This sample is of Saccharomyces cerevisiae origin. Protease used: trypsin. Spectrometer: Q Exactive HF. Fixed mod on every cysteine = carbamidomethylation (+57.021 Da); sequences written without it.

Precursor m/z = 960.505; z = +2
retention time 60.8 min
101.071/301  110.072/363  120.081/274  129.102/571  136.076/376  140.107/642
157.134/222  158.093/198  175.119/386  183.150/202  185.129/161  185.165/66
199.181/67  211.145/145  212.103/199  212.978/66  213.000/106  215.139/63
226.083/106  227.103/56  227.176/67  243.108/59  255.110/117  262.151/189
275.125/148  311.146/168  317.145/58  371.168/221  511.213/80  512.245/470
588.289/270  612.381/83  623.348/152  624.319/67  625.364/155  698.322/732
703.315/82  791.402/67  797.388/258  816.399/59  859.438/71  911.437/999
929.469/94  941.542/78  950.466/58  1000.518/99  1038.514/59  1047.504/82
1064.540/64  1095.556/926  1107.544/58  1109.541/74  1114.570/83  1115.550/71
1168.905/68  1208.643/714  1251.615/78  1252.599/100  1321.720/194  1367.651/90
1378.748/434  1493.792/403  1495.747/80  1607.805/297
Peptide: LAQNDGLLK(prop)NVWSYSR
Estimated confidence: high
Other candidates: none found
Modified residues: propionylation on K9; Monoisotopic mass: 1918.9901 Da; Share of listed intensity explained: 56%; Bond coverage: 13 of 15; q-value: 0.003; Order not fixed by the main ion series: L1-A2, S13-Y14
Peak assignments: 101.071 imm. Q, 136.076 imm. Y, 157.134 a2, 158.093 y1-NH3, 175.119 y1, 185.129 b2, 199.181 internal LL-CO, 227.176 internal LL, 243.108 internal QN, 262.151 y2, 512.245 y4, 698.322 y5, 797.388 y6, 859.438 y14-H2O++, 911.437 y7, 1095.556 y8, 1208.643 y9, 1321.720 y10, 1378.748 y11, 1493.792 y12, 1607.805 y13